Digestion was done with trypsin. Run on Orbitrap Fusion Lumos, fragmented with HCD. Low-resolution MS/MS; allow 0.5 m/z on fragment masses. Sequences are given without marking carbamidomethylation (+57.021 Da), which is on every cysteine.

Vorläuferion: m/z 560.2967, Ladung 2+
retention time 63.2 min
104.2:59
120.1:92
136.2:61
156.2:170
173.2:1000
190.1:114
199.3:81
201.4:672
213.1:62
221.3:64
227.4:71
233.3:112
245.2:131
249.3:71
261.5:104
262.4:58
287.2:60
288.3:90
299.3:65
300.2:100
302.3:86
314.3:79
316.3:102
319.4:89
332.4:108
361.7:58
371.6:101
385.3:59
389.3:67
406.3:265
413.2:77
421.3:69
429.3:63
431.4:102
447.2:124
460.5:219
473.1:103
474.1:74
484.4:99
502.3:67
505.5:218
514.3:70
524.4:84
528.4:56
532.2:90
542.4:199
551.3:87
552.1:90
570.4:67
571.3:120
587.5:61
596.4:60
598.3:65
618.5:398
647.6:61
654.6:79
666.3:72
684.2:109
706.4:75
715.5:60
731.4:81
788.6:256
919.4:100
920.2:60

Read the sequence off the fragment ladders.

Precursor record: m/z 560.2967 | charge 2+ | neutral mass 1118.579 Da.

y ladder as read from the C-terminus, with water plus a proton (19.018) as the base:
y1 156.2: +137.2 = H
y2 319.4: +163.2 = Y
y3 406.3: +86.9 = S
y4 505.5: +99.2 = V
y5 618.5: +113.0 = L/I
y7 788.6: +170.1 = perhaps A + V, or G + L/I (order unknown)
From the final y ion to the full peptide (MH+): 331.0 = a gap, left open

We read the b series from the N-terminus, starting from a proton (1.007):
b2 201.4: +200.4 = perhaps A + E, or L/I + S, or T + V (order unknown)
b3 332.4: +131.0 = M

Sequence with mass gaps: (200.4 Da)M(170.1 Da)LVSYH. Read L as L or I.

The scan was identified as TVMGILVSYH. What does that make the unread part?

Gap 200.4 -> TV (200.116)
Gap 170.1 -> GI (170.106)
Calculated mass 1118.579 Da; observed 1118.579 Da.

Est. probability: 0.99
Labelled peaks: imm(M) at 104.2, imm(Y) at 136.2, y1 at 156.2, a2 at 173.2, b2 at 201.4, y2-NH3 at 302.3, b3-H2O at 314.3, y2 at 319.4, b3 at 332.4, y3 at 406.3, y8++ at 460.5, b5-H2O at 484.4, y4 at 505.5, p-H2O++ at 551.3, y5 at 618.5, y7 at 788.6